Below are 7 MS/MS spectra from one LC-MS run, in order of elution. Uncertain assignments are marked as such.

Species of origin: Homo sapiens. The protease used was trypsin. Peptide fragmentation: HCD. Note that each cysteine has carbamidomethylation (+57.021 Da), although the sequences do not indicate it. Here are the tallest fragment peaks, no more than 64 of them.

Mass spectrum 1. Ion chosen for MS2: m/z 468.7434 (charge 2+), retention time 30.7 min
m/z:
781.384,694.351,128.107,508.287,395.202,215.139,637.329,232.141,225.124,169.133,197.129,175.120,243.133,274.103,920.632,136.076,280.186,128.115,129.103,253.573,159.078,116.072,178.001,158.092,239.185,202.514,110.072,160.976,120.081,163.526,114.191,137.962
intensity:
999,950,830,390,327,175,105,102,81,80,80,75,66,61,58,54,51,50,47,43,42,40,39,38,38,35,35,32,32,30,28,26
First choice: [Acetyl]-LSGELYGR, 99%
Bonds covered: 7 of 7; Protein: Galactosylceramide sulfotransferase (GAL3ST1, Q99999); Organism: Homo sapiens
Marked peaks: 175.120 -> y1, 232.141 -> y2, 395.202 -> y3, 508.287 -> y4, 637.329 -> y5, 694.351 -> y6, 781.384 -> y7, 243.133 -> b2, 158.092 -> y1-NH3, 225.124 -> b2-H2O, 128.107 -> a1, 215.139 -> a2, 274.103 -> internal SGE, 136.076 -> immonium Y

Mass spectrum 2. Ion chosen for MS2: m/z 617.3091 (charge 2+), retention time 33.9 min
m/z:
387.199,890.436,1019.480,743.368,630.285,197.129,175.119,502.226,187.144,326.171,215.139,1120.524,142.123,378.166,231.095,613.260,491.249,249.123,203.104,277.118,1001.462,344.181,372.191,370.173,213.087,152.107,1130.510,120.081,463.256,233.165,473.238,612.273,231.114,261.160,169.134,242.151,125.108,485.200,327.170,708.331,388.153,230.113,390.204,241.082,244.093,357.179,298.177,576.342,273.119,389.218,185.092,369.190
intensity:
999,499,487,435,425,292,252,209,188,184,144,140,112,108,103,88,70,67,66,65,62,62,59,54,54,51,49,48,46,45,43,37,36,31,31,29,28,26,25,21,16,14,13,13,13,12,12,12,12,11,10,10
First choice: LTEFLQDPDR, 99%
Bonds covered: 8 of 9; Protein: Galactosylceramide sulfotransferase (GAL3ST1, Q99999); Organism: Homo sapiens
Marked peaks: 175.119 -> y1, 387.199 -> y3, 502.226 -> y4, 630.285 -> y5, 743.368 -> y6, 372.191 -> y6^2, 890.436 -> y7, 1019.480 -> y8, 1120.524 -> y9, 215.139 -> b2, 344.181 -> b3, 491.249 -> b4, 273.119 -> y2-NH3, 369.190 -> y3-H2O, 370.173 -> y3-NH3, 485.200 -> y4-NH3, 612.273 -> y5-H2O, 613.260 -> y5-NH3, 1001.462 -> y8-H2O, 197.129 -> b2-H2O, 326.171 -> b3-H2O, 473.238 -> b4-H2O, 187.144 -> a2, 463.256 -> a4, 185.092 -> internal DP-CO, 213.087 -> internal DP, 233.165 -> internal FL-CO, 242.151 -> internal LQ, 244.093 -> internal QD, 249.123 -> internal EF-CO, 261.160 -> internal FL, 277.118 -> internal EF, 357.179 -> internal LQD, 378.166 -> internal TEF, 389.218 -> internal FLQ, 390.204 -> internal EFL, 120.081 -> immonium F

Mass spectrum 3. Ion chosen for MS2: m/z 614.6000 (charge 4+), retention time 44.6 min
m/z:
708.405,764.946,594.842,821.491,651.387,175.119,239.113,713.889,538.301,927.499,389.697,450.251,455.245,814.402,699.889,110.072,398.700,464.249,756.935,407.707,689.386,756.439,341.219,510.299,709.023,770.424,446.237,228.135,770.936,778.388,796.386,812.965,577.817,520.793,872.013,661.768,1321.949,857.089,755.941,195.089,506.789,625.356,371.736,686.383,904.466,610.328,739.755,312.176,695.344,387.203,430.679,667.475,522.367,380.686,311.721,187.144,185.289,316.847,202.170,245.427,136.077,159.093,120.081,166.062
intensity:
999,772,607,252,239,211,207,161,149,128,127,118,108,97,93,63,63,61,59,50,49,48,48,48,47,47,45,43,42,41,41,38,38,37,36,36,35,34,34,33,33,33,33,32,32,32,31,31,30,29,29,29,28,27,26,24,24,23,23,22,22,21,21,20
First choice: THKTASSTLLNILFRFGQKHR, 99%
Bonds covered: 11 of 20; Protein: Galactosylceramide sulfotransferase (GAL3ST1, Q99999); Organism: Homo sapiens
Marked peaks: 175.119 -> y1, 312.176 -> y2, 625.356 -> y5, 538.301 -> y8^2, 594.842 -> y9^2, 651.387 -> y10^2, 708.405 -> y11^2, 764.946 -> y12^2, 510.299 -> y12^3, 821.491 -> y13^2, 872.013 -> y14^2, 739.755 -> y19^3, 239.113 -> b2, 814.402 -> b8, 407.707 -> b8^2, 927.499 -> b9, 464.249 -> b9^2, 520.793 -> b10^2, 577.817 -> b11^2, 699.889 -> y11-NH3^2, 756.439 -> y12-NH3^2, 812.965 -> y13-NH3^2, 450.251 -> b4-H2O, 695.344 -> b7-H2O, 796.386 -> b8-H2O, 398.700 -> b8-H2O^2, 455.245 -> b9-H2O^2, 228.135 -> internal LN, 341.219 -> internal LLN, 110.072 -> immonium H, 120.081 -> immonium F, 756.935 -> y12-NH3^2 M+1

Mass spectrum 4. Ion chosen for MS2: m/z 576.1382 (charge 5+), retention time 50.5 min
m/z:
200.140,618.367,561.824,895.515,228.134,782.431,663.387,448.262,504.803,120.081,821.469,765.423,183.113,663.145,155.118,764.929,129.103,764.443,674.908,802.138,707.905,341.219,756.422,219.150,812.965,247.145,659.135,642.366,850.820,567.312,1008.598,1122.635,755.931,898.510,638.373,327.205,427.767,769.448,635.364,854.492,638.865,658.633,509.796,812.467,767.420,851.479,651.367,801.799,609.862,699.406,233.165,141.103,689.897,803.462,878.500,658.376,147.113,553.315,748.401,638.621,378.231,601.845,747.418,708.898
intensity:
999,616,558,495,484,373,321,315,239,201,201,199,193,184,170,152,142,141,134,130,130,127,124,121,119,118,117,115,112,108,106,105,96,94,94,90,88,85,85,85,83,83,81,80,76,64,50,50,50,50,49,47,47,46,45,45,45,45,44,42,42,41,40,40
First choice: NIVFLKTHKTASSTLLNILFRFGQK, 99%
Bonds covered: 13 of 24; Protein: Galactosylceramide sulfotransferase (GAL3ST1, Q99999); Organism: Homo sapiens
Marked peaks: 147.113 -> y1, 635.364 -> y5, 782.431 -> y6, 895.515 -> y7, 448.262 -> y7^2, 1008.598 -> y8, 504.803 -> y8^2, 1122.635 -> y9, 561.824 -> y9^2, 618.367 -> y10^2, 674.908 -> y11^2, 812.467 -> y14^2, 898.510 -> y16^2, 801.799 -> y21^3, 850.820 -> y22^3, 228.134 -> b2, 327.205 -> b3, 764.929 -> b14^2, 821.469 -> b15^2, 129.103 -> y1-H2O, 553.315 -> y9-NH3^2, 803.462 -> y14-H2O^2, 755.931 -> b14-H2O^2, 756.422 -> b14-NH3^2, 812.965 -> b15-NH3^2, 200.140 -> a2, 219.150 -> internal VF-CO, 247.145 -> internal VF, 341.219 -> internal LLN, 120.081 -> immonium F, 802.138 -> y21^3 M+1

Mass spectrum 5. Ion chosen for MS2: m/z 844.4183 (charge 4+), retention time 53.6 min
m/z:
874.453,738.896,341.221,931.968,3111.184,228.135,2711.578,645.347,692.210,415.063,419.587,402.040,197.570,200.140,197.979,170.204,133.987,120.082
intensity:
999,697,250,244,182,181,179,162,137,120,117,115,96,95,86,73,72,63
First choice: NLLFFDLGYDNSLDPSSPQVQEHILEVER, 60%
Marked peaks: 738.896 -> y12^2, 874.453 -> y15^2, 931.968 -> y16^2, 228.135 -> b2, 341.221 -> b3, 200.140 -> a2, 120.082 -> immonium F

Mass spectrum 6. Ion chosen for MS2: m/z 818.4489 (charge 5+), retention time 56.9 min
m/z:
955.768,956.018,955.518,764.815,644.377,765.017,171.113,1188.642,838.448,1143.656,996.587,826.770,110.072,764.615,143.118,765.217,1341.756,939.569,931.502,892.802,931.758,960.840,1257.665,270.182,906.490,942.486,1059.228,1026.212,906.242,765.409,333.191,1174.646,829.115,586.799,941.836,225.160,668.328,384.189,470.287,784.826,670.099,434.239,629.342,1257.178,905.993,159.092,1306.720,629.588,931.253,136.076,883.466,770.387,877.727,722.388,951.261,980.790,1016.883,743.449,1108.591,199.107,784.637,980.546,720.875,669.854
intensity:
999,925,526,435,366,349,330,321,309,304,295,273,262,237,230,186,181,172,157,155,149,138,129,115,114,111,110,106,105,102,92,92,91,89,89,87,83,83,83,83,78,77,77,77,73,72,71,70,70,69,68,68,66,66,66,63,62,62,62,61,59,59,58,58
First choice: GLVPTNAIFITVLRDPARLFESSFHYFGPVVPLTWK, 90%
Bonds covered: 12 of 35; Protein: Galactosylceramide sulfotransferase (GAL3ST1, Q99999); Organism: Homo sapiens
Marked peaks: 333.191 -> y2, 434.239 -> y3, 644.377 -> y5, 743.449 -> y6, 939.569 -> y8, 470.287 -> y8^2, 996.587 -> y9, 1143.656 -> y10, 1306.720 -> y11, 722.388 -> y12^2, 826.770 -> y21^3, 764.615 -> y33^5, 171.113 -> b2, 270.182 -> b3, 143.118 -> a2, 384.189 -> internal PTNA, 110.072 -> immonium H, 136.076 -> immonium Y, 159.092 -> immonium W, 764.815 -> y33^5 M+1, 765.017 -> y33^5 M+2, 765.217 -> y33^5 M+3

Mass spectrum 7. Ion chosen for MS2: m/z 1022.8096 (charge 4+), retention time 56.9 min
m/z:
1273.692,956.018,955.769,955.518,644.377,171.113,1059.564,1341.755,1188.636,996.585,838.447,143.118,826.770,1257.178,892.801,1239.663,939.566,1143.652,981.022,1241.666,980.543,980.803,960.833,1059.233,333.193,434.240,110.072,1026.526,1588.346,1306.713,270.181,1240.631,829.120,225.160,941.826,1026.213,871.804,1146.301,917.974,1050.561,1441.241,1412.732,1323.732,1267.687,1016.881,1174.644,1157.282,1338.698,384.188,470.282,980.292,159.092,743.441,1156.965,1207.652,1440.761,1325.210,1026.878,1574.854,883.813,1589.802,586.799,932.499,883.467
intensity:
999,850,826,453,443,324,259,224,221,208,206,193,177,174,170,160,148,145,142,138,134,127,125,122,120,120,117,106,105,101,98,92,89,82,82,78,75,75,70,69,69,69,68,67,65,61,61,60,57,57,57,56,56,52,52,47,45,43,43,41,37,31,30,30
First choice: GLVPTNAIFITVLRDPARLFESSFHYFGPVVPLTWK, 90%
Bonds covered: 13 of 35; Protein: Galactosylceramide sulfotransferase (GAL3ST1, Q99999); Organism: Homo sapiens
Marked peaks: 333.193 -> y2, 434.240 -> y3, 644.377 -> y5, 743.441 -> y6, 939.566 -> y8, 470.282 -> y8^2, 996.585 -> y9, 1143.652 -> y10, 1306.713 -> y11, 1239.663 -> y21^2, 826.770 -> y21^3, 1588.346 -> y27^2, 1059.233 -> y27^3, 1207.652 -> y31^3, 1273.692 -> y33^3, 955.518 -> y33^4, 171.113 -> b2, 270.181 -> b3, 1050.561 -> b28^3, 143.118 -> a2, 384.188 -> internal PTNA, 110.072 -> immonium H, 159.092 -> immonium W, 955.769 -> y33^4 M+1, 956.018 -> y33^4 M+2, 1059.564 -> y27^3 M+1